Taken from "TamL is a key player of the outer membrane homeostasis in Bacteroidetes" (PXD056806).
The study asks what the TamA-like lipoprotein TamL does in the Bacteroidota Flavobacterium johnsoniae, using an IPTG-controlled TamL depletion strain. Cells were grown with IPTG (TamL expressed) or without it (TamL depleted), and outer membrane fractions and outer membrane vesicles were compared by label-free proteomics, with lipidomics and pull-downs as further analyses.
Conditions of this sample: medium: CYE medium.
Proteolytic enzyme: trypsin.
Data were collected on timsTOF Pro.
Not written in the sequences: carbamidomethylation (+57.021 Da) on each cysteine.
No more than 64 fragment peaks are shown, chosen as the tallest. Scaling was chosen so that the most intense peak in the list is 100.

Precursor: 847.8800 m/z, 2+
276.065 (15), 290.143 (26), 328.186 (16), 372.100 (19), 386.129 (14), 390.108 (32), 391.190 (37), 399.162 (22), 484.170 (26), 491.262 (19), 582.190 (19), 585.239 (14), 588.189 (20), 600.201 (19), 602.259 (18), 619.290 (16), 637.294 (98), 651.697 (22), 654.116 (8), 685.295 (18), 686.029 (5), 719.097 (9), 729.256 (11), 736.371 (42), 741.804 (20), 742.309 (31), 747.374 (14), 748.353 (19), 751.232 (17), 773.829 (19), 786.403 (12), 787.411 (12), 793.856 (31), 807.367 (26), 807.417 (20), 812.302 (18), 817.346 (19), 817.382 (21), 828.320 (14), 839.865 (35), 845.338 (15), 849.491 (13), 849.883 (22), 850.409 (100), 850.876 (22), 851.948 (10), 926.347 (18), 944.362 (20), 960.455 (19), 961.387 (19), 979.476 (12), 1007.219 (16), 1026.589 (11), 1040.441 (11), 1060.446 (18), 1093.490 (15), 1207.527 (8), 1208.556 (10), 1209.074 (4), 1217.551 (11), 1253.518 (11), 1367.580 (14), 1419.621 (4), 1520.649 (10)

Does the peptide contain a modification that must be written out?
Affirmative: oxidation on M10.

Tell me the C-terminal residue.
That is arginine (R).

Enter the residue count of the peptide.
14 residues long.

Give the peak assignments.
ion	m/z
y(2) +DR	290.143
y(3) +T	391.190
y(5) +M(ox)V	637.294
y(6) +V	736.371
y(7) +N	850.409
y(9) +NE	1093.490
y(10) +N	1207.527
y(11) +C	1367.580
y(12)^2+ +D	741.804
b(3) +VLD	328.186
b(5) +CN	602.259
b(7) +NE	845.338
b(13)	1520.649
y(5)-H2O	619.290
y(7)-CH4SO	786.403
b(5)-NH3	585.239
b(7)-NH3	828.320
b(9)-H2O	1040.441
a(7)	817.346
int. DCN	390.108
y(12)^2+ iso1	742.309
y(7)-CH4SO iso1	787.411

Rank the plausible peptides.
1) VLDCNNENVM(ox)VTDR (almost certain)